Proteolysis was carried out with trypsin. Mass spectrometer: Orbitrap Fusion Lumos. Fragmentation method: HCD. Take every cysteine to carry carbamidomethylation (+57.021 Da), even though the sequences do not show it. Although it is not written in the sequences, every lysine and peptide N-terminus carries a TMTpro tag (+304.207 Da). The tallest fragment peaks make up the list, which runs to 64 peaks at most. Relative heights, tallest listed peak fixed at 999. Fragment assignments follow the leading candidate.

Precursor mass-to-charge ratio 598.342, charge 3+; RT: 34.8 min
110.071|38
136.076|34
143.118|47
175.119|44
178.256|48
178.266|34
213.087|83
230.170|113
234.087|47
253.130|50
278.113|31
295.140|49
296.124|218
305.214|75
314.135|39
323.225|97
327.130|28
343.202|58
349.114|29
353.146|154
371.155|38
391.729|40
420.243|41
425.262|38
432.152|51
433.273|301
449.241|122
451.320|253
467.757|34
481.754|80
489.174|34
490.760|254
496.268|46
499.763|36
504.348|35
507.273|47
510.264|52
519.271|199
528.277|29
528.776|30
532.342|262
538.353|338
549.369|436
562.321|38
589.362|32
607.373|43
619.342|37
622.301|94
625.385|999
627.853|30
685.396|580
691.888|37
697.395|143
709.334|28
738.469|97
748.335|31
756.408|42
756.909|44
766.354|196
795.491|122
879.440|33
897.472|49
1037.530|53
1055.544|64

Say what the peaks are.
451.32	y1 +K
538.35	y2 +S
625.39	y3 +S
738.47	y4 +I
795.49	y5 +G
433.27	b1 +Q
532.34	b2 +V
685.40	b3 +H[Oxidation]
343.20	b3(2+)
391.73	b4(2+) +P
897.47	b5 +D
449.24	b5(2+)
499.76	b6(2+) +T
1055.54	b7 +G
528.28	b7(2+)
607.37	y3-H2O
490.76	b6-H2O(2+)
1037.53	b7-H2O
519.27	b7-H2O(2+)
504.35	a2
213.09	int PD
253.13	int VH[Oxidation]
296.12	int PDT-H2O
314.14	int PDT
371.16	int PDTG
110.07	immonium H
305.21	whole tag
528.78	b7(2+)+i

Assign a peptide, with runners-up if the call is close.
* QVH[Oxidation]PDTGISSK, 0.90

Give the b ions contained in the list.
b1, b2, b3, b4, b5, b6 and b7.

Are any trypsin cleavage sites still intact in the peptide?
Missed cleavages: none.